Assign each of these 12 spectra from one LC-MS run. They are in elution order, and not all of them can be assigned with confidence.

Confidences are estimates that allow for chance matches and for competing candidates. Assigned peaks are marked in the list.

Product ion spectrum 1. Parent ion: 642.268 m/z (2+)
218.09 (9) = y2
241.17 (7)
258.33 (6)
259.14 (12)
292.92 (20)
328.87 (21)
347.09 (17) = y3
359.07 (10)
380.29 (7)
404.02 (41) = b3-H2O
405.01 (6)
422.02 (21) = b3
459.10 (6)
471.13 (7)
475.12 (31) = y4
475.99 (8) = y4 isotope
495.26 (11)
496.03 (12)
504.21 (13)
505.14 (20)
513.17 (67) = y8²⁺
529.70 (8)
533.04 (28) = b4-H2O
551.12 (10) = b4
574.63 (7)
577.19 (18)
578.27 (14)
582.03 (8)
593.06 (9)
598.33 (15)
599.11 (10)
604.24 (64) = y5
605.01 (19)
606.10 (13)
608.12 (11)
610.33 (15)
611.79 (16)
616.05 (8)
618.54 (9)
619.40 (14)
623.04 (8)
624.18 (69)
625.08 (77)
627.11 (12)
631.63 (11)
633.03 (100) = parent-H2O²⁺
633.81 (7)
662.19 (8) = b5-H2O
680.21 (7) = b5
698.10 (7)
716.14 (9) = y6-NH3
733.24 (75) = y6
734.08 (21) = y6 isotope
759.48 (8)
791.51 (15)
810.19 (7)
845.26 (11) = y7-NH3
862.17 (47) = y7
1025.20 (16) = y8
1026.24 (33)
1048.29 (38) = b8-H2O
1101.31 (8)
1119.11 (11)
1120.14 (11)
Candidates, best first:
* EQ[Deamidated]YEEEQEAK [probable]
Modifications: deamidation on Q2

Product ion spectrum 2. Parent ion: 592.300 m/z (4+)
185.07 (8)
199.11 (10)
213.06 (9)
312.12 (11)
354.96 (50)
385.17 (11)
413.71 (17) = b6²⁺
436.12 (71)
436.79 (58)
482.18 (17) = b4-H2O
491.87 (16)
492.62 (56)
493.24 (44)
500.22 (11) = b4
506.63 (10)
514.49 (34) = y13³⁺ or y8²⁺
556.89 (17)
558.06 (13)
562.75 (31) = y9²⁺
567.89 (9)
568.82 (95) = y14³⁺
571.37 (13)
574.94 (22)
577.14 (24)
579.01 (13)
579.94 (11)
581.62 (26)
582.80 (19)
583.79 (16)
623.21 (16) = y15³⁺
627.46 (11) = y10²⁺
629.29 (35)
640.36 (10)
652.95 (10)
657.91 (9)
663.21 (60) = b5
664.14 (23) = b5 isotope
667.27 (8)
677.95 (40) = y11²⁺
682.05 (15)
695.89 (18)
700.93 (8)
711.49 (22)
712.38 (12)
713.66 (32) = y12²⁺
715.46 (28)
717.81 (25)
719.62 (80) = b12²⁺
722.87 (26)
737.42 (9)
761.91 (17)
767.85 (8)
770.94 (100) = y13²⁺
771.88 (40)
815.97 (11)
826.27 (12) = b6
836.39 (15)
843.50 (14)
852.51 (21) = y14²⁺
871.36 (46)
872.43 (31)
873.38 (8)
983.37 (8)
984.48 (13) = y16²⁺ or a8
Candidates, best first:
* RLETYYN[Deamidated]ATEPVISFYDKR [uncertain]
* RLETYYNATEPVISFYDKR via the M+1 peak [uncertain]
Either deamidation, or the instrument picked a heavier isotope.

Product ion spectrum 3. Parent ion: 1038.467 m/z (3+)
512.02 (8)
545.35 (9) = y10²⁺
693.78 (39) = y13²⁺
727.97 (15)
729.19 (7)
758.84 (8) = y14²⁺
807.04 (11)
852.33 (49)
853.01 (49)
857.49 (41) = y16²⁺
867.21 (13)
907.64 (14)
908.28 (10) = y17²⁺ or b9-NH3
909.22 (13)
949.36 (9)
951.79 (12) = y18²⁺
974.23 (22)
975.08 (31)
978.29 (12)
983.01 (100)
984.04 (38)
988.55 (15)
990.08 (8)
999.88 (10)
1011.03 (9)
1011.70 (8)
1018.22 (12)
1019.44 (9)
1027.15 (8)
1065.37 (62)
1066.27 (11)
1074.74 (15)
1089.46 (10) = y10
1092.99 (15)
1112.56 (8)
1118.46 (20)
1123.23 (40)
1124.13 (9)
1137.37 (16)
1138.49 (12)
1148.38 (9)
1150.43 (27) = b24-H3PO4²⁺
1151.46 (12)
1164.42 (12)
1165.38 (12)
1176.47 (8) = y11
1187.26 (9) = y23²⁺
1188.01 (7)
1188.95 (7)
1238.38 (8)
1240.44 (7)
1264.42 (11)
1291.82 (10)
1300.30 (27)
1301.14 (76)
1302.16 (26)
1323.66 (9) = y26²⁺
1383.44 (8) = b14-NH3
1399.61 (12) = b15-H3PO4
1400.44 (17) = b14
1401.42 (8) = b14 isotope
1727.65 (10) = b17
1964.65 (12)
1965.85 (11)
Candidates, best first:
* S[Phospho]NSVDTGPSSSLSTPTEPLSPTSSLGEERN [uncertain]
* SNS[Phospho]VDTGPSSSLSTPTEPLSPTSSLGEERN [outside chance]
* SNSVDT[Phospho]GPSSSLSTPTEPLSPTSSLGEERN [outside chance]
The site of the modification is ambiguous.

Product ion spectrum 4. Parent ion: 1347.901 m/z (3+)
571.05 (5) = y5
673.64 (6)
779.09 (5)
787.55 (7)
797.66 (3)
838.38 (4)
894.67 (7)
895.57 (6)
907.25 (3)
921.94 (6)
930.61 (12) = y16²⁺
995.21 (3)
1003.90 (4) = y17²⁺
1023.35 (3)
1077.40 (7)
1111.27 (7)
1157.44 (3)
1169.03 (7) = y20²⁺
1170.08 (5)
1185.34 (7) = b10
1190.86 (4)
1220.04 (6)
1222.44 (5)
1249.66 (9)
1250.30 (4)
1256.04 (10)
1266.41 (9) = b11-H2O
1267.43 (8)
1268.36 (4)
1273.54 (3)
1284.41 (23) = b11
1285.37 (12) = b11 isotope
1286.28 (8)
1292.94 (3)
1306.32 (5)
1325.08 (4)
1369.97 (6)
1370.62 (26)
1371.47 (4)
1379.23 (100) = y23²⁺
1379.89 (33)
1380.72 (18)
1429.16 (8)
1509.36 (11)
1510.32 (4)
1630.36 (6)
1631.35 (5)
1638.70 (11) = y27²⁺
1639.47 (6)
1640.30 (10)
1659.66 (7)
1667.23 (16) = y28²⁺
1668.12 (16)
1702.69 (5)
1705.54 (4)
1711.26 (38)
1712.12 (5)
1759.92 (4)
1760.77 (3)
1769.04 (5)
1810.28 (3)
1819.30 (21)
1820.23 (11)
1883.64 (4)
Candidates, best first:
* YIQTDSGPYC[Carbamidomethyl]VPC[Carbamidomethyl]YDNTFANTC[Carbamidomethyl]AEC[Carbamidomethyl]QQLIGHDSR via the M+1 peak [uncertain]

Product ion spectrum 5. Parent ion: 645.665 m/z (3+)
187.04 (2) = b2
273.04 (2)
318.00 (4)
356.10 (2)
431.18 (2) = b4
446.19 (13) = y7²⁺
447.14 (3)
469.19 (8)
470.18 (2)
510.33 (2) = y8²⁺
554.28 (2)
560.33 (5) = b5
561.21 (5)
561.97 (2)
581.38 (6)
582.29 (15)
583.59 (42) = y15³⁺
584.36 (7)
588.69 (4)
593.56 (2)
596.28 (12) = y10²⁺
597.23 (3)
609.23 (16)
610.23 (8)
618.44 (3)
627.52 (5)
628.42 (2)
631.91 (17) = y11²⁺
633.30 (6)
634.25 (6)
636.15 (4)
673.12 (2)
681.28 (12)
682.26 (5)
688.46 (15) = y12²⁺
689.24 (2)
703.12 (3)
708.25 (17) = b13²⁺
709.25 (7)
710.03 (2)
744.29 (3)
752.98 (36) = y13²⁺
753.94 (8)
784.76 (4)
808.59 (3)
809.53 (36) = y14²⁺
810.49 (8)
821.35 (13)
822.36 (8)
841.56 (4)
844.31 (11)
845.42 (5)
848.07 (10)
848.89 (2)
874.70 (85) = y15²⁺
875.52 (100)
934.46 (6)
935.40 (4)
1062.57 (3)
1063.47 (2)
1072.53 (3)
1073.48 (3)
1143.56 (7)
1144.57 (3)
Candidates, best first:
* SVMLQ[Deamidated]IAATELEKEESR [secure]
Modifications: deamidation on Q5

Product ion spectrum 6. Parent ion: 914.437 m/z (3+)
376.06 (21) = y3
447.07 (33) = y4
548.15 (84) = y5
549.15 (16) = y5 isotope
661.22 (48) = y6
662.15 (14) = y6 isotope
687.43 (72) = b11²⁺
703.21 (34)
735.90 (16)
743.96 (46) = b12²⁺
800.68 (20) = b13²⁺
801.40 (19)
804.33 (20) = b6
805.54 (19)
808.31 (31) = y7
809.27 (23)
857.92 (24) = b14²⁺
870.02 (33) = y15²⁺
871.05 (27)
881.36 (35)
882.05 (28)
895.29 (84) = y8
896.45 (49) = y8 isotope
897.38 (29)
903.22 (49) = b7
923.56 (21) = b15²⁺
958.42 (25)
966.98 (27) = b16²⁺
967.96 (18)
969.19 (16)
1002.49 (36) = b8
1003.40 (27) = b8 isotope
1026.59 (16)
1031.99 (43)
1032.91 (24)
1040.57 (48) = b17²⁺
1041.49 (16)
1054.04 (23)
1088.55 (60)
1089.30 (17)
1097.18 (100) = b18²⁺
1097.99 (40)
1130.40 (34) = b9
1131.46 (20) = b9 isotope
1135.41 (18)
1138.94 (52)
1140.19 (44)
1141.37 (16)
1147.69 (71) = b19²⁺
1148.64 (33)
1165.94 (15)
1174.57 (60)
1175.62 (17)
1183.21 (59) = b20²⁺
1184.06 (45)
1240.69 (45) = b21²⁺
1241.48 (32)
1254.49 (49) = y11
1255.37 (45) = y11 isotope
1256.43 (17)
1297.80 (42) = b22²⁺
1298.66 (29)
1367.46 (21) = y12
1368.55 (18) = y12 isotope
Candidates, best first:
* REEQNFVVQNEINNMSFLTADNK via the M+1 peak [probable]
Modifications: none

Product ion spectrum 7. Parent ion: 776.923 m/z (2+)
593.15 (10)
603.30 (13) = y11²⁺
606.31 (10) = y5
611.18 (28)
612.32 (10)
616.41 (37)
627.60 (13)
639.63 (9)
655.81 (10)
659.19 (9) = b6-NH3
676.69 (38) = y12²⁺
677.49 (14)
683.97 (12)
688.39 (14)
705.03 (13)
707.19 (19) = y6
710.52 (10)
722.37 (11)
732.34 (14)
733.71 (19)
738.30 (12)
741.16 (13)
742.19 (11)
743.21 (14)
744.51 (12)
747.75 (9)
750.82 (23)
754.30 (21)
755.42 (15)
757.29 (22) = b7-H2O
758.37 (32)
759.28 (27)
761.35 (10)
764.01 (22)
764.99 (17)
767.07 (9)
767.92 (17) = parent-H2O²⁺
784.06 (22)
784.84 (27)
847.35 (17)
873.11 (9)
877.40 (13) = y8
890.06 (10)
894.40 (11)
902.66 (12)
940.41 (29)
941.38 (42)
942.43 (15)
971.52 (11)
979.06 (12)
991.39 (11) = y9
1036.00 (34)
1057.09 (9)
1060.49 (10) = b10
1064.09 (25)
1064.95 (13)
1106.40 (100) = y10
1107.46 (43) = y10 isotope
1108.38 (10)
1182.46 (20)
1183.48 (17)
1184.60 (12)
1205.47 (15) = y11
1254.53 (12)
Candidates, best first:
* ISFVN[Deamidated]NVATLQFAK [favoured]
* ISFVNN[Deamidated]VATLQFAK [outside chance]
The site of the modification is ambiguous.

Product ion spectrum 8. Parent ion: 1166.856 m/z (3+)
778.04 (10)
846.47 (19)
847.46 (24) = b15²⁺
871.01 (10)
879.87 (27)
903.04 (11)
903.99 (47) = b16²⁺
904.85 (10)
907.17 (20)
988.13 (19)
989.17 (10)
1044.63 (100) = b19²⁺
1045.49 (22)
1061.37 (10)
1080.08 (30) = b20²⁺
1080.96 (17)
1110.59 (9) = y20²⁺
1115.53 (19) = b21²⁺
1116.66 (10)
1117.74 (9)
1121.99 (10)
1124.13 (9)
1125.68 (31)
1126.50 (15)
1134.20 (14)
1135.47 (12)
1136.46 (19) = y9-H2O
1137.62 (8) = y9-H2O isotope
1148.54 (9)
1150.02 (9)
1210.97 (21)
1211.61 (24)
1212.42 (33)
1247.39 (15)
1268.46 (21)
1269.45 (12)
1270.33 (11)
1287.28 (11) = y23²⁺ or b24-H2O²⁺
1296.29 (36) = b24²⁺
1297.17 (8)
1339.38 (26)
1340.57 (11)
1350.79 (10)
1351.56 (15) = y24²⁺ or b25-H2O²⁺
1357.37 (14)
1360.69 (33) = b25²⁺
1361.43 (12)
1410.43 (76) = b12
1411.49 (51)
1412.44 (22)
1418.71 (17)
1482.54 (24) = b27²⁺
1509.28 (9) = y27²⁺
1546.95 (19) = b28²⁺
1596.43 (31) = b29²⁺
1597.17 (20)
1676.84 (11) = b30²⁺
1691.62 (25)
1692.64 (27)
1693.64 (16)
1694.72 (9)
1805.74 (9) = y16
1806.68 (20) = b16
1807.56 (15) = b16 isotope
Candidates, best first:
* AHC[Carbamidomethyl]LSEVEHDTMPADLPAIAADFVEDQ[Deamidated]EVC[Carbamidomethyl]K [uncertain]

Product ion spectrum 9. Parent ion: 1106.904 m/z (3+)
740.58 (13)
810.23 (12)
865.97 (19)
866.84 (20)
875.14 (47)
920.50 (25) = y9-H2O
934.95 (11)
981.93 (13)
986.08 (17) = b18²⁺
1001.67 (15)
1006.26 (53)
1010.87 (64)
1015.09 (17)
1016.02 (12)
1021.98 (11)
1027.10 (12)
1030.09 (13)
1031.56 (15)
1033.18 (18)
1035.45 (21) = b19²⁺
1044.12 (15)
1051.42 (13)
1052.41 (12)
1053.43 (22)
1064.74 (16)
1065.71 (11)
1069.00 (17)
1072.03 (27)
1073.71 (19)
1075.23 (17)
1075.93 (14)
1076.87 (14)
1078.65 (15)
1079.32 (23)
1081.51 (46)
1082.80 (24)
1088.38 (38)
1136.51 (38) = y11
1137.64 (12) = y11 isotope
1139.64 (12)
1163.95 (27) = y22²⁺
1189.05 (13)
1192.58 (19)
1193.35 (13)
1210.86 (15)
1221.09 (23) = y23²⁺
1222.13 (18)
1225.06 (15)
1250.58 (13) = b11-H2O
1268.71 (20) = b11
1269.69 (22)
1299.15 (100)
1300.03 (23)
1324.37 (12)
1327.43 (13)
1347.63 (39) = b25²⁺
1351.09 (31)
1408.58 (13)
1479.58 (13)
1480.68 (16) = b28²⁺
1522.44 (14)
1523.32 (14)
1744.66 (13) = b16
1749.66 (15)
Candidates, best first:
* QIPLQSPDLEFGSGFQPQ[Deamidated]VLPTQPSPVAPSR [outside chance]
* QIPLQSPDLEFGSGFQ[Deamidated]PQVLPTQPSPVAPSR [outside chance]
The site of the modification is ambiguous.

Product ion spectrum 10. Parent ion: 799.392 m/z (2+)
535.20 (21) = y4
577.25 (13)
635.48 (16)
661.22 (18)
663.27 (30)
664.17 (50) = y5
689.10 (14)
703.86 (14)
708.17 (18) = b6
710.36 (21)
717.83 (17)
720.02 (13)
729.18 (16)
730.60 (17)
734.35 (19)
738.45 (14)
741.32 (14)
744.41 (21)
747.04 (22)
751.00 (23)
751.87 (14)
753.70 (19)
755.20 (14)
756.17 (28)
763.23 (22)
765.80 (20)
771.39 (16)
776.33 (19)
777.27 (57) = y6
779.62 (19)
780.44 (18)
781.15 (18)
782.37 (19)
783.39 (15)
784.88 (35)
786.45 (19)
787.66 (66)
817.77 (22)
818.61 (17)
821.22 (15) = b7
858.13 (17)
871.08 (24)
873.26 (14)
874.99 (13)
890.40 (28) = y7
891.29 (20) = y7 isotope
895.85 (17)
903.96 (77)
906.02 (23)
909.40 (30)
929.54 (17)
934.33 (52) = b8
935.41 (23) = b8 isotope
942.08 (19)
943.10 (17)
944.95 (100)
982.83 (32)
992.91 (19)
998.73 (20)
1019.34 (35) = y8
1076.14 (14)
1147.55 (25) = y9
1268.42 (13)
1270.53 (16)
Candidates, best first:
* FGDMQEIIQ[Deamidated]NFVR [probable]
* FGDMQEIIQN[Deamidated]FVR [outside chance]
The site of the modification is ambiguous.
Modifications: deamidation on Q9

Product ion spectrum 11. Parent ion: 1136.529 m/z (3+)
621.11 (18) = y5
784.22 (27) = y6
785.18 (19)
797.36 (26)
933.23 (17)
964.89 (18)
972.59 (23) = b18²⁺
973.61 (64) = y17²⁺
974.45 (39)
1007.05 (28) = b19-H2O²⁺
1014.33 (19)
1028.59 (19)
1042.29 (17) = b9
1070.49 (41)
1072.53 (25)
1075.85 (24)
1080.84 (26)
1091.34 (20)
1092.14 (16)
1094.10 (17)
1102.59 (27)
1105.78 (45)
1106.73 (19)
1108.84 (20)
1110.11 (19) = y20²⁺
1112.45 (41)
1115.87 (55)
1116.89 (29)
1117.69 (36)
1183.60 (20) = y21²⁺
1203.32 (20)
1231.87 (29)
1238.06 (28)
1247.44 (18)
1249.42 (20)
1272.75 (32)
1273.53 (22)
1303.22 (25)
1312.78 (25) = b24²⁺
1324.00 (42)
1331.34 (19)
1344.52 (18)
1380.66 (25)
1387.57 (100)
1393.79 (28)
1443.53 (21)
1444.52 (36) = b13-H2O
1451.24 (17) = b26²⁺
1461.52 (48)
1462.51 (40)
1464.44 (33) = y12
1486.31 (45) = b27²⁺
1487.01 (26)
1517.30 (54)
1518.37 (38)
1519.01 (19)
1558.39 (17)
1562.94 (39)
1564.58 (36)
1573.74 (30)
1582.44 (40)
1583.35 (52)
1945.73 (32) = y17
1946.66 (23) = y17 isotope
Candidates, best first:
* DAFEHIVTQ[Deamidated]FSSVPVSVVSDSYDIYNAC[Carbamidomethyl]EK [uncertain]
* DAFEHIVTQFSSVPVSVVSDSYDIYNAC[Carbamidomethyl]EK via the M+1 peak [outside chance]

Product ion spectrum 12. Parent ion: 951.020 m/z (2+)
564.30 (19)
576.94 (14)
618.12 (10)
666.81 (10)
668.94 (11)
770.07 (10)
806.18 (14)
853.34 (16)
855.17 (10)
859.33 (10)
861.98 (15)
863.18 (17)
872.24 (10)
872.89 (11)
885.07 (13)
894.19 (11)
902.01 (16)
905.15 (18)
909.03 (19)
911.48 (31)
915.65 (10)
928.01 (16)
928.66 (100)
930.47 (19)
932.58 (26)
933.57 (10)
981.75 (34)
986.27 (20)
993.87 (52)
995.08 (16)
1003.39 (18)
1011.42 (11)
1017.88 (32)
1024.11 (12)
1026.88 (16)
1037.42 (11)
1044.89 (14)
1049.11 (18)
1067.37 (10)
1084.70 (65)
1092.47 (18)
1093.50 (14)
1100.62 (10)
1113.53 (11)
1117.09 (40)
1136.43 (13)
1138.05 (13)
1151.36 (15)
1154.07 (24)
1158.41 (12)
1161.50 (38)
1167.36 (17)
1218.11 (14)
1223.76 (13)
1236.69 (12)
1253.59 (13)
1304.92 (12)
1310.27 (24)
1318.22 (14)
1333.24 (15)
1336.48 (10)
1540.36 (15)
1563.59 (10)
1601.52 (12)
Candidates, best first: not identified

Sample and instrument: The digestion used trypsin. Fragmentation by CID. Fragments were measured at unit resolution, so match them within 0.5 m/z.